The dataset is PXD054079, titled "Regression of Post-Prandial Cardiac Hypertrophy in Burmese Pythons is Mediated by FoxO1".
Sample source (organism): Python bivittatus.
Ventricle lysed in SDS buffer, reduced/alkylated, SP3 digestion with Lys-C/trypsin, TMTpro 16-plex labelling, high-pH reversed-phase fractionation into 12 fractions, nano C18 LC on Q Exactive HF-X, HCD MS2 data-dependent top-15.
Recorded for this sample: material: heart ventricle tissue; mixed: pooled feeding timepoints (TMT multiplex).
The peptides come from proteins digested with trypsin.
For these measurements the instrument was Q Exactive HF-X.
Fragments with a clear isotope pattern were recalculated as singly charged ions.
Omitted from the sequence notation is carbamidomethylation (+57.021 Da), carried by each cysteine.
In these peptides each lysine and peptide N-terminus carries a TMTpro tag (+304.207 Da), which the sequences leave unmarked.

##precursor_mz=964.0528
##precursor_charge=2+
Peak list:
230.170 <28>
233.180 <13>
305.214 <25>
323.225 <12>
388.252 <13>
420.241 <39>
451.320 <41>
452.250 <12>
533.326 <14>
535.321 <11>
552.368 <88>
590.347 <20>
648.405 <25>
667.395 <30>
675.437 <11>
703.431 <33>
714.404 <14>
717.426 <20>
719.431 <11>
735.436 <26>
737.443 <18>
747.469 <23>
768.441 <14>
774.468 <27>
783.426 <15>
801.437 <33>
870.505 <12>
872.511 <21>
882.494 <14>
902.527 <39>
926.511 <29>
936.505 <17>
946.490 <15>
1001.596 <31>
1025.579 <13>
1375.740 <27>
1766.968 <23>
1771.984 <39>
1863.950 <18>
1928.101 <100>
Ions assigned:
m/z 305.214: cleaved tag
m/z 420.241: b1
m/z 451.320: y1
m/z 533.326: b2
m/z 552.368: y2
m/z 590.347: b3
m/z 667.395: y3
m/z 675.437: a4
m/z 703.431: b4
m/z 768.441: y4
m/z 774.468: b5
m/z 902.527: b6
m/z 926.511: y6
m/z 1001.596: b7
m/z 1025.579: y7
m/z 1375.740: b11
Best candidate: DLGLAQVSATN[Deamidated]TK [very strong]
PTMs: deamidation on N11; Elemental formula: C71[13C]14H145N17[15N]4O28; Calculated mass: 1926.0919 Da; Share of listed intensity explained: 48%; Source protein: 3-hydroxyisobutyrate dehydrogenase, mitochondrial (LOC103063101, A0A9F3QRK5); Precursor neutral mass: 1926.091 Da; Order not shown by the fragments: S8-A9